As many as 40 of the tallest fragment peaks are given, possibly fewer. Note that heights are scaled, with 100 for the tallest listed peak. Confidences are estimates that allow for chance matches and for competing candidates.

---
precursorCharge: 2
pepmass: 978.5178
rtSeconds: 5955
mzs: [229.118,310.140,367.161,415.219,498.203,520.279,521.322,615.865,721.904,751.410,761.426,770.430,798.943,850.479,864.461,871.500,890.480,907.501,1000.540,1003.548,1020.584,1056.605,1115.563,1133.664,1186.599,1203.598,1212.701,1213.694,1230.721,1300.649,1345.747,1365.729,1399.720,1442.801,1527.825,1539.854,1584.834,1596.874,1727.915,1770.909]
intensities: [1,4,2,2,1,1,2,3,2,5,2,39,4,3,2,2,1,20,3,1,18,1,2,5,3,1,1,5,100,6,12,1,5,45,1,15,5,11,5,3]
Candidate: VEMGPPDPILGVTEAFKR [confident]
Modifications: none; Monoisotopic mass: 1955.0186 Da; Share of listed intensity explained: 89%; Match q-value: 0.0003; Protein match: Aspartate aminotransferase, mitochondrial (Got2, P05202); Observed mass: 1955.021 Da; Residues the ladder does not order: V1-E2, T13-E14, A15-R18
Fragment assignments: 521.322 y4; 751.410 y6; 850.479 y7; 907.501 y8; 1020.584 y9; 1133.664 y10; 1230.721 y11; 615.865 y11^2; 1345.747 y12; 1442.801 y13; 721.904 y13^2; 1539.854 y14; 770.430 y14^2; 1596.874 y15; 798.943 y15^2; 1727.915 y16; 864.461 y16^2; 229.118 b2; 890.480 y8-17; 1212.701 y11-18; 1213.694 y11-17; 761.426 y14-18^2; 310.140 internal-PPD; 367.161 internal-GPPD; 520.279 internal-PPDPI

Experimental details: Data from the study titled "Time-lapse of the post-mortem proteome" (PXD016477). The sample derives from Mus musculus. Recorded for this sample: strain: CBB6F1; material: mandible (dentary); genotype: wild type; treatment: post-mortem at 21 °C; time: 24 h post-mortem. Digested with trypsin. The measurements were made on Q Exactive.